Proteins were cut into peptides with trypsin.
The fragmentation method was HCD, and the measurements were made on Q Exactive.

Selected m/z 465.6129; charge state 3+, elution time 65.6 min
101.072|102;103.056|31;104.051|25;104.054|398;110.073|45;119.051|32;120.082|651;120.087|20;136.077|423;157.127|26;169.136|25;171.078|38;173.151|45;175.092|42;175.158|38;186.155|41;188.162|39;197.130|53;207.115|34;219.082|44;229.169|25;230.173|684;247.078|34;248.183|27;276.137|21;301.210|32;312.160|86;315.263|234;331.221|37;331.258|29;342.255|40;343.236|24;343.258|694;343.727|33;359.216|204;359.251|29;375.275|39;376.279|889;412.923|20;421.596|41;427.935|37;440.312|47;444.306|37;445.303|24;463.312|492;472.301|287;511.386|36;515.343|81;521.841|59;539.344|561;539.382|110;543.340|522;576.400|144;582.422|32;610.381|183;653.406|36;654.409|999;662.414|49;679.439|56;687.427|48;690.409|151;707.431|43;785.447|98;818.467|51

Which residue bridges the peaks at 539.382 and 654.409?
It works out to 115.027, which fits aspartate (D) (residue mass 115.027).

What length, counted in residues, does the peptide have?
A total of 8 residues.

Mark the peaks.
ion	m/z
y1 +K(+229.16)	376.28
y2 +Y	539.34
y3 +A	610.38
b1 +(+229.16)-L	343.26
b2 +P	440.31
b3 +V	539.38
b4 +D	654.41
b5 +M	785.45
y1-NH3	359.25
a1	315.26
a3	511.39
internal-PV-CO	169.14
internal-PV	197.13
internal-DM-CO	219.08
internal-DM	247.08
internal-PVD	312.16
Imm-M	104.05
Imm-Y	136.08
whole tag	230.17

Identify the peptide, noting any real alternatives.
(+229.16)-LPVDMAYK(+229.16)
Estimated probability: 0.99
Likely interfering peptide: (+229.16)-ELAFQISK(+229.16) (3+), giving y2 463.31, b2 472.30, b3 543.34, y3 576.40, b4 690.41, b5 818.47